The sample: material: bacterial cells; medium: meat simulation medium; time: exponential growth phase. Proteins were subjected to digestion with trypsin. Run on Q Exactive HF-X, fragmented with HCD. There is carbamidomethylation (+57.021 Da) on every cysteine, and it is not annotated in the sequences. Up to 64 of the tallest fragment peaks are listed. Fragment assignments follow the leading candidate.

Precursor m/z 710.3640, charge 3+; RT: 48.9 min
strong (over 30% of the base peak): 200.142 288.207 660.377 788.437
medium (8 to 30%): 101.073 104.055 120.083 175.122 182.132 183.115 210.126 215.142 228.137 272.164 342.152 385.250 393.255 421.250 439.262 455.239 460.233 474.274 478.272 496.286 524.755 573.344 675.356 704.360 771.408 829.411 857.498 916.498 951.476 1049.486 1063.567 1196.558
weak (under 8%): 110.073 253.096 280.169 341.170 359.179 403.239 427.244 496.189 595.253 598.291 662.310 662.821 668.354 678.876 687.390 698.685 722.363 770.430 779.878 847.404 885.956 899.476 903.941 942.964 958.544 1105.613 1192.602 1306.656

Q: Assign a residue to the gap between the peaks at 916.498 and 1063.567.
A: Subtraction gives 147.069, which matches the residue mass of phenylalanine (F) (147.068).

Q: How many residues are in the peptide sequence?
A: Its length is 18 residues.

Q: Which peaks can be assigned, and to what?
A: 101.07 -> a1; 104.06 -> immonium M; 110.07 -> immonium H; 120.08 -> immonium F; 175.12 -> y1; 200.14 -> a2; 210.13 -> b2-H2O; 228.14 -> b2; 253.10 -> int. DH; 288.21 -> y2; 341.17 -> b3-H2O; 342.15 -> b3-NH3; 359.18 -> b3; 403.24 -> y3; 455.24 -> b4-NH3; 460.23 -> b8-H2O++; 474.27 -> y4; 496.19 -> int. DHNE; 524.76 -> b9-H2O++; 573.34 -> y5; 598.29 -> b10-H2O++; 660.38 -> y6; 668.35 -> b6-H2O; 704.36 -> parent-H2O+++; 722.36 -> y12++; 770.43 -> y7-H2O; 771.41 -> y7-NH3; 779.88 -> y13++; 788.44 -> y7; 829.41 -> y14++; 885.96 -> y15++; 899.48 -> y8-NH3; 916.50 -> y8; 942.96 -> y16-NH3++; 951.48 -> y16++; 1049.49 -> b9-NH3; 1063.57 -> y9; 1192.60 -> y10; 1196.56 -> b10-NH3; 1306.66 -> y11

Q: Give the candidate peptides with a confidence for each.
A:
  QVMLVDHNEFQQSVADIR, secure, 99%